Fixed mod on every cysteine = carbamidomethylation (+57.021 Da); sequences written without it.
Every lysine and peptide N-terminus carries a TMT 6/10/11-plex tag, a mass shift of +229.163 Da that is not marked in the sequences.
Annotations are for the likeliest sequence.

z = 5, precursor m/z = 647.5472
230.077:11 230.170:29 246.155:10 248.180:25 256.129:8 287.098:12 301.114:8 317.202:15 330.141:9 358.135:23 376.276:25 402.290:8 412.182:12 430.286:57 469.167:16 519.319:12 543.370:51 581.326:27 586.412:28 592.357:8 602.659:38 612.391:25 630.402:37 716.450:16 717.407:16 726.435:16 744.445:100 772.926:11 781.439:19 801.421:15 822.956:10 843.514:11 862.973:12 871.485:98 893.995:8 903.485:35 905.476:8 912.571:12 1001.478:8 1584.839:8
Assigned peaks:
- y1 +K, 376.276
- y3 +PL, 586.412
- y6 +PTQ, 912.571
- y10^2, 717.407
- y11^2 +Q, 781.439
- y13^2 +PM[Oxidation], 903.485
- y13^3, 602.659
- b1 +S, 317.202
- b2 +L, 430.286
- b3 +L, 543.370
- b4 +S, 630.402
- b5 +N, 744.445
- b6 +V, 843.514
- y11-NH3^2, 772.926
- y13-CH4SO^2, 871.485
- b4-H2O, 612.391
- b5-H2O, 726.435
- a2, 402.290
- a5, 716.450
- internal DN, 230.077
- internal GDN, 287.098
- internal DNA, 301.114
- internal GDNA, 358.135
- tag ion, 230.170
Possible sequences:
- SLLSNVEGDNAVPM[Oxidation]QHNNRPTQPLK: 99%
Calculated mass: 3232.7028 Da; Precursor mass error: -1.0 ppm; Share of listed intensity explained: 78%; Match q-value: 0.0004; Residues whose order the peaks leave open: E7-V12, P13-M14, H16-R19, P20-Q22, P23-L24

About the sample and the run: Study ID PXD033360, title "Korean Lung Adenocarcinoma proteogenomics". The sample derives from Homo sapiens. Recorded for this sample: material: lung tissue; clinical group: never-smoker lung adenocarcinoma without EGFR or ALK alteration; extract: tryptic peptides, high-pH reversed-phase fraction, global proteome; fraction: 3. Protease for the digest: trypsin. Measured on Q Exactive (HCD).